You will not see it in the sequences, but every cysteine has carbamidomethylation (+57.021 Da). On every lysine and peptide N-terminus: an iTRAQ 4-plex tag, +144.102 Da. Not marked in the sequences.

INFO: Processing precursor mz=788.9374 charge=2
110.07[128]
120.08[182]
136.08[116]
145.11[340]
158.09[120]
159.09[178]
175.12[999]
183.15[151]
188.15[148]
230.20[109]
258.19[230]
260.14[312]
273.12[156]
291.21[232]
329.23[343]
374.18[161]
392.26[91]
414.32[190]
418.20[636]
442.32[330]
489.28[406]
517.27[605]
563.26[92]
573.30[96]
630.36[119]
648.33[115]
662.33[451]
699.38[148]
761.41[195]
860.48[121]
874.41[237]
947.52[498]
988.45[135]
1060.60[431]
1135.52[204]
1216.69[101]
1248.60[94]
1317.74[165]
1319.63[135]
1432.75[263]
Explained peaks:
175.12: y1
418.20: b3
517.27: b4
947.52: y9
1060.60: y10
489.28: a4
145.11: tag ion
260.14: b1
761.41: y7
1317.74: y13
273.12: y2-NH3
699.38: b6-H2O
860.48: y8
158.09: y1-NH3
630.36: b5
648.33: y6
1216.69: y12
Rank 1: DTGVISVLTSGLDR, near certain
Modifications: only the fixed ones; Elemental formula: C64[13C]3H117N18[15N]O24; Explained intensity: 56%; Bonds covered: 9 of 13; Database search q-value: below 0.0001; Species: Mus musculus; Measured neutral mass: 1575.860 Da; Order not fixed by the main ion series: T9-D13

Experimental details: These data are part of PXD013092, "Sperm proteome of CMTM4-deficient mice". Taxon: Mus musculus. Recorded for this sample: material: sperm; itraq mix: Cmtm4 knockout and wild type. Proteins were cut into peptides with trypsin. Analysis was carried out on Q Exactive.